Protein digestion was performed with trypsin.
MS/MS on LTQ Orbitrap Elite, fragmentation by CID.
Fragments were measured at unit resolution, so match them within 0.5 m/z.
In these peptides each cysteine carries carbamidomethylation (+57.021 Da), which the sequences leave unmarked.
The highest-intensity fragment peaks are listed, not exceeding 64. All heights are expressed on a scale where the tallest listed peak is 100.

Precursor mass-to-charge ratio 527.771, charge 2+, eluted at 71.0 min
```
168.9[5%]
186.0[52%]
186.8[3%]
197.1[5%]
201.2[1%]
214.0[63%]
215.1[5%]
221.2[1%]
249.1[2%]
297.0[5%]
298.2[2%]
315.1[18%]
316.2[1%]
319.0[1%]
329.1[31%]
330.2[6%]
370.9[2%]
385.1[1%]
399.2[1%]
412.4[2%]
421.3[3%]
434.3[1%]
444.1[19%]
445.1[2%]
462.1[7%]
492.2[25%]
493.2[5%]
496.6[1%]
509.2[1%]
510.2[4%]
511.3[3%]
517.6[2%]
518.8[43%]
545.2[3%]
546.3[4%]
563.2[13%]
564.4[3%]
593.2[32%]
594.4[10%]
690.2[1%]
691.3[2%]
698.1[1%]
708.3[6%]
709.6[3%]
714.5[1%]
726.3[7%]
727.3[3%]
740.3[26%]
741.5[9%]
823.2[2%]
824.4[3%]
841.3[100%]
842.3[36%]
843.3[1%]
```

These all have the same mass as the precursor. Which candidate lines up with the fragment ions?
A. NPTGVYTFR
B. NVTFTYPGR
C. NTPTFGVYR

The answer is B. Ion types: b and y; matched: 1 for A, 14 for B and 0 for C.

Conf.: 99%
Ion assignments: y7 = 841.3 | b2 = 214.0 | a2 = 186.0 | prec-H2O++ = 518.8 | y7 M+1 = 842.3 | y5 = 593.2 | y3 = 329.1 | y6 = 740.3 | y4 = 492.2 | b4-H2O = 444.1 | b3 = 315.1 | b5 = 563.2 | y5 M+1 = 594.4 | y6 M+1 = 741.5 | b6 = 726.3 | b4 = 462.1 | b6-H2O = 708.3 | b2-NH3 = 197.1 | y4 M+1 = 493.2 | b6 M+1 = 727.3 | y7++ = 421.3 | b5-H2O = 545.2